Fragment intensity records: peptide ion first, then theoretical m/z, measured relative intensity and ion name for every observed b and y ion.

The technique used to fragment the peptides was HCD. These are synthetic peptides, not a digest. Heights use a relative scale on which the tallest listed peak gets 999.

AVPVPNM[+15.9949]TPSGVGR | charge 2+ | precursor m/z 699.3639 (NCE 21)
m/z:171.113 | intensity:20 | assignment:b2
m/z:268.166 | intensity:30 | assignment:b3
m/z:367.234 | intensity:60 | assignment:b4
m/z:516.251 | intensity:240 | assignment:y10++
m/z:614.311 | intensity:999 | assignment:y12++
m/z:1031.494 | intensity:140 | assignment:y10
m/z:1227.615 | intensity:20 | assignment:y12

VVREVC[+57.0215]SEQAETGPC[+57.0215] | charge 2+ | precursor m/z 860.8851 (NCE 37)
m/z:179.048 | intensity:310 | assignment:y1
m/z:199.144 | intensity:10 | assignment:b2
m/z:276.101 | intensity:999 | assignment:y2
m/z:333.123 | intensity:290 | assignment:y3
m/z:355.245 | intensity:40 | assignment:b3
m/z:434.170 | intensity:60 | assignment:y4
m/z:480.234 | intensity:10 | assignment:b8++
m/z:484.288 | intensity:40 | assignment:b4
m/z:579.782 | intensity:10 | assignment:b10++
m/z:583.356 | intensity:50 | assignment:b5
m/z:743.387 | intensity:40 | assignment:b6
m/z:830.419 | intensity:30 | assignment:b7
m/z:959.461 | intensity:120 | assignment:b8
m/z:1087.520 | intensity:70 | assignment:b9
m/z:1158.557 | intensity:50 | assignment:b10
m/z:1287.600 | intensity:130 | assignment:b11
m/z:1388.647 | intensity:30 | assignment:b12
m/z:1445.669 | intensity:60 | assignment:b13

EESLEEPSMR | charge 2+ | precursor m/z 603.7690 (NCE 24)
m/z:175.119 | intensity:40 | assignment:y1
m/z:259.092 | intensity:340 | assignment:b2
m/z:306.159 | intensity:20 | assignment:y2
m/z:346.124 | intensity:90 | assignment:b3
m/z:393.191 | intensity:20 | assignment:y3
m/z:431.210 | intensity:80 | assignment:y7++
m/z:459.209 | intensity:60 | assignment:b4
m/z:474.726 | intensity:20 | assignment:y8++
m/z:490.244 | intensity:999 | assignment:y4
m/z:539.248 | intensity:60 | assignment:y9++
m/z:588.251 | intensity:40 | assignment:b5
m/z:619.287 | intensity:689 | assignment:y5
m/z:717.294 | intensity:40 | assignment:b6
m/z:748.329 | intensity:909 | assignment:y6
m/z:861.413 | intensity:180 | assignment:y7
m/z:948.445 | intensity:519 | assignment:y8

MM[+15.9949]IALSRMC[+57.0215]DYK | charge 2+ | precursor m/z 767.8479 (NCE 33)
m/z:147.113 | intensity:390 | assignment:y1
m/z:279.083 | intensity:589 | assignment:b2
m/z:310.176 | intensity:999 | assignment:y2
m/z:392.167 | intensity:250 | assignment:b3
m/z:425.203 | intensity:70 | assignment:y3
m/z:463.204 | intensity:70 | assignment:b4
m/z:628.810 | intensity:120 | assignment:y10++
m/z:702.328 | intensity:130 | assignment:y11++
m/z:872.375 | intensity:70 | assignment:y6
m/z:959.407 | intensity:250 | assignment:y7
m/z:1072.491 | intensity:360 | assignment:y8
m/z:1110.493 | intensity:70 | assignment:b9
m/z:1143.529 | intensity:529 | assignment:y9
m/z:1225.520 | intensity:360 | assignment:b10
m/z:1256.613 | intensity:410 | assignment:y10

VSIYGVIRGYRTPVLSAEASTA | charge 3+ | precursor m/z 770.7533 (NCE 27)
m/z:187.108 | intensity:90 | assignment:b2
m/z:191.103 | intensity:380 | assignment:y2
m/z:278.135 | intensity:80 | assignment:y3
m/z:300.192 | intensity:20 | assignment:b3
m/z:349.172 | intensity:10 | assignment:y4
m/z:683.385 | intensity:20 | assignment:b12++
m/z:781.446 | intensity:100 | assignment:b14++
m/z:837.988 | intensity:210 | assignment:b15++
m/z:881.504 | intensity:240 | assignment:b16++
m/z:917.023 | intensity:470 | assignment:b17++
m/z:924.502 | intensity:90 | assignment:y18++
m/z:981.544 | intensity:939 | assignment:b18++
m/z:1006.034 | intensity:90 | assignment:y19++
m/z:1017.063 | intensity:999 | assignment:b19++
m/z:1060.579 | intensity:669 | assignment:b20++
m/z:1062.576 | intensity:60 | assignment:y20++
m/z:1106.092 | intensity:30 | assignment:y21++
m/z:1111.102 | intensity:40 | assignment:b21++

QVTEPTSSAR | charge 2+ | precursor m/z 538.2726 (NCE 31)
m/z:175.119 | intensity:40 | assignment:y1
m/z:228.134 | intensity:150 | assignment:b2
m/z:246.156 | intensity:10 | assignment:y2
m/z:309.664 | intensity:240 | assignment:y6++
m/z:329.182 | intensity:30 | assignment:b3
m/z:333.188 | intensity:30 | assignment:y3
m/z:420.220 | intensity:70 | assignment:y4
m/z:458.225 | intensity:20 | assignment:b4
m/z:521.268 | intensity:70 | assignment:y5
m/z:618.321 | intensity:999 | assignment:y6
m/z:747.363 | intensity:140 | assignment:y7
m/z:830.389 | intensity:20 | assignment:b8
m/z:848.411 | intensity:769 | assignment:y8
m/z:947.479 | intensity:30 | assignment:y9

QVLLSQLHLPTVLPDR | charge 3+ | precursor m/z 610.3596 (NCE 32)
m/z:175.119 | intensity:160 | assignment:y1
m/z:228.134 | intensity:110 | assignment:b2
m/z:341.218 | intensity:30 | assignment:b3
m/z:387.199 | intensity:150 | assignment:y3
m/z:399.229 | intensity:100 | assignment:y7++
m/z:500.283 | intensity:80 | assignment:y4
m/z:524.301 | intensity:70 | assignment:y9++
m/z:580.843 | intensity:30 | assignment:y10++
m/z:599.351 | intensity:60 | assignment:y5
m/z:644.872 | intensity:10 | assignment:y11++
m/z:688.388 | intensity:330 | assignment:y12++
m/z:700.399 | intensity:70 | assignment:y6
m/z:744.930 | intensity:180 | assignment:y13++
m/z:797.452 | intensity:999 | assignment:y7
m/z:801.472 | intensity:220 | assignment:y14++
m/z:851.007 | intensity:30 | assignment:y15++
m/z:910.536 | intensity:200 | assignment:y8
m/z:1047.595 | intensity:110 | assignment:y9
m/z:1160.679 | intensity:20 | assignment:y10

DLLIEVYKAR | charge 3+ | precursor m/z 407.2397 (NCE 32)
m/z:175.119 | intensity:130 | assignment:y1
m/z:229.118 | intensity:200 | assignment:b2
m/z:246.156 | intensity:90 | assignment:y2
m/z:269.161 | intensity:30 | assignment:y4++
m/z:318.695 | intensity:60 | assignment:y5++
m/z:342.202 | intensity:40 | assignment:b3
m/z:374.251 | intensity:120 | assignment:y3
m/z:383.216 | intensity:160 | assignment:y6++
m/z:439.758 | intensity:220 | assignment:y7++
m/z:455.286 | intensity:10 | assignment:b4
m/z:496.300 | intensity:90 | assignment:y8++
m/z:537.314 | intensity:430 | assignment:y4
m/z:636.383 | intensity:519 | assignment:y5
m/z:765.425 | intensity:999 | assignment:y6
m/z:878.509 | intensity:90 | assignment:y7

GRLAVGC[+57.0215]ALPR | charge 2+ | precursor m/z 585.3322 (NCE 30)
m/z:175.119 | intensity:539 | assignment:y1
m/z:214.130 | intensity:360 | assignment:b2
m/z:272.172 | intensity:400 | assignment:y2
m/z:327.214 | intensity:70 | assignment:b3
m/z:385.256 | intensity:130 | assignment:y3
m/z:393.208 | intensity:80 | assignment:b8++
m/z:456.293 | intensity:80 | assignment:y4
m/z:478.771 | intensity:70 | assignment:y9++
m/z:556.821 | intensity:80 | assignment:y10++
m/z:616.324 | intensity:70 | assignment:y5
m/z:673.345 | intensity:769 | assignment:y6
m/z:714.372 | intensity:60 | assignment:b7
m/z:772.413 | intensity:400 | assignment:y7
m/z:785.409 | intensity:420 | assignment:b8
m/z:843.451 | intensity:619 | assignment:y8
m/z:898.493 | intensity:999 | assignment:b9
m/z:956.535 | intensity:889 | assignment:y9
m/z:995.545 | intensity:280 | assignment:b10

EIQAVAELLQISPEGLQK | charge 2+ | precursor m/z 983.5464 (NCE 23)
m/z:147.113 | intensity:50 | assignment:y1
m/z:275.171 | intensity:90 | assignment:y2
m/z:371.193 | intensity:50 | assignment:b3
m/z:388.255 | intensity:30 | assignment:y3
m/z:442.230 | intensity:140 | assignment:b4
m/z:445.277 | intensity:70 | assignment:y4
m/z:541.298 | intensity:210 | assignment:b5
m/z:574.320 | intensity:10 | assignment:y5
m/z:612.335 | intensity:140 | assignment:b6
m/z:671.372 | intensity:759 | assignment:y6
m/z:713.401 | intensity:10 | assignment:y13++
m/z:741.378 | intensity:210 | assignment:b7
m/z:758.404 | intensity:999 | assignment:y7
m/z:854.462 | intensity:440 | assignment:b8
m/z:862.483 | intensity:60 | assignment:y16++
m/z:871.488 | intensity:380 | assignment:y8
m/z:967.546 | intensity:450 | assignment:b9
m/z:999.547 | intensity:430 | assignment:y9
m/z:1095.604 | intensity:220 | assignment:b10
m/z:1112.631 | intensity:310 | assignment:y10
m/z:1208.688 | intensity:430 | assignment:b11
m/z:1225.715 | intensity:130 | assignment:y11
m/z:1295.721 | intensity:230 | assignment:b12
m/z:1354.758 | intensity:130 | assignment:y12
m/z:1425.795 | intensity:210 | assignment:y13
m/z:1524.863 | intensity:40 | assignment:y14
m/z:1595.900 | intensity:20 | assignment:y15
m/z:1691.921 | intensity:10 | assignment:b16

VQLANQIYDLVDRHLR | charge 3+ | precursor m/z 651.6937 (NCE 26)
m/z:228.134 | intensity:290 | assignment:b2
m/z:341.218 | intensity:60 | assignment:b3
m/z:412.255 | intensity:10 | assignment:b4
m/z:454.775 | intensity:20 | assignment:y7++
m/z:581.363 | intensity:20 | assignment:y4
m/z:593.820 | intensity:40 | assignment:y9++
m/z:650.362 | intensity:60 | assignment:y10++
m/z:714.391 | intensity:40 | assignment:y11++
m/z:771.413 | intensity:170 | assignment:y12++
m/z:806.931 | intensity:400 | assignment:y13++
m/z:863.473 | intensity:999 | assignment:y14++
m/z:927.503 | intensity:50 | assignment:y15++

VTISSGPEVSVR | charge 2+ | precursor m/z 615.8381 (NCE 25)
m/z:175.119 | intensity:20 | assignment:y1
m/z:201.123 | intensity:330 | assignment:b2
m/z:274.187 | intensity:20 | assignment:y2
m/z:314.207 | intensity:40 | assignment:b3
m/z:343.695 | intensity:20 | assignment:y6++
m/z:361.219 | intensity:100 | assignment:y3
m/z:401.239 | intensity:90 | assignment:b4
m/z:415.722 | intensity:40 | assignment:y8++
m/z:459.238 | intensity:40 | assignment:y9++
m/z:460.288 | intensity:40 | assignment:y4
m/z:488.271 | intensity:20 | assignment:b5
m/z:515.780 | intensity:300 | assignment:y10++
m/z:545.293 | intensity:20 | assignment:b6
m/z:566.304 | intensity:80 | assignment:y11++
m/z:686.383 | intensity:300 | assignment:y6
m/z:743.405 | intensity:470 | assignment:y7
m/z:830.437 | intensity:500 | assignment:y8
m/z:870.457 | intensity:20 | assignment:b9
m/z:917.469 | intensity:999 | assignment:y9
m/z:1030.553 | intensity:410 | assignment:y10
m/z:1131.600 | intensity:50 | assignment:y11